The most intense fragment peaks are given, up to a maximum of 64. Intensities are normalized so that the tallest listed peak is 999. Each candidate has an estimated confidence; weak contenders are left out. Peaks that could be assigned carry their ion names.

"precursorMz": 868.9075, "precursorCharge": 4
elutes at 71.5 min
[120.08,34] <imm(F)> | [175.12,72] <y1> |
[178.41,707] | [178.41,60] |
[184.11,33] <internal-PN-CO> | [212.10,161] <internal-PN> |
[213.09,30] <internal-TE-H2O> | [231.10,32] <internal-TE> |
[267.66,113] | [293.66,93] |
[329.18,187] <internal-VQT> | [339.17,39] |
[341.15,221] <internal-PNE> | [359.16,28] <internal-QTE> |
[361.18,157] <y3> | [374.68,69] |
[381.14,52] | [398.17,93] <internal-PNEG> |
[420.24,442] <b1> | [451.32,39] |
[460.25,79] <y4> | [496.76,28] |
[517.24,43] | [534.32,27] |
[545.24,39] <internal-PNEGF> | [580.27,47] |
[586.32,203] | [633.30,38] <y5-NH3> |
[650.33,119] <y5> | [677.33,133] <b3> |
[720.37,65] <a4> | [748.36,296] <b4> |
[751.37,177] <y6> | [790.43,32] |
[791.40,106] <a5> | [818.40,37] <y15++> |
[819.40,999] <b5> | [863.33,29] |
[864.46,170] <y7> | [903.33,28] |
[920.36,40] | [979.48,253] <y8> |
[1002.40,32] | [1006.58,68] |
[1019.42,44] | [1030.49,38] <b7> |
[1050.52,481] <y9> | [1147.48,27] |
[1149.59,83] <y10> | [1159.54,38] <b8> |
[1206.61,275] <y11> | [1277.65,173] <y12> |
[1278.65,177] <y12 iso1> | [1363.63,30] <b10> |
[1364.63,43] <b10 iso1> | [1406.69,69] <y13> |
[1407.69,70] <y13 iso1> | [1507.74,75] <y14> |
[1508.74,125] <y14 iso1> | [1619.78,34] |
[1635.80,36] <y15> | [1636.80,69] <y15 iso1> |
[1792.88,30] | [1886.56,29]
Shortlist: {"(tmtpro)-DPC(cam)AAPNEGFC(cam)SAGVQTEAGVADLTW(kyn)VGER": "90%"}
Molecular formula: C140[13C]7H227N39[15N]2O52S2; Calculated mass: 3471.5996 Da; Matched intensity: 75%; Bond coverage: 21 of 29; Protein: Methylosome protein WDR77 (WDR77, Q9BQA1); Order taken from the database: P2-C3, P6-N7, G9-F10, C11-V15, G28-E29

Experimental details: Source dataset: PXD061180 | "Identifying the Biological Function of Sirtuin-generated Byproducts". Sample from Homo sapiens. Sample conditions: strain: HCT116; material: cell lysate; extract: soluble fraction after 48-58 °C heat gradient; multiplexed treatments: water control, O-acetyl-ADP-ribose, ADP-ribose, nicotinamide, NAD, AMP (1 mM each). Proteins were digested with trypsin. MS2 spectra: HCD, acquired on Orbitrap Fusion Lumos.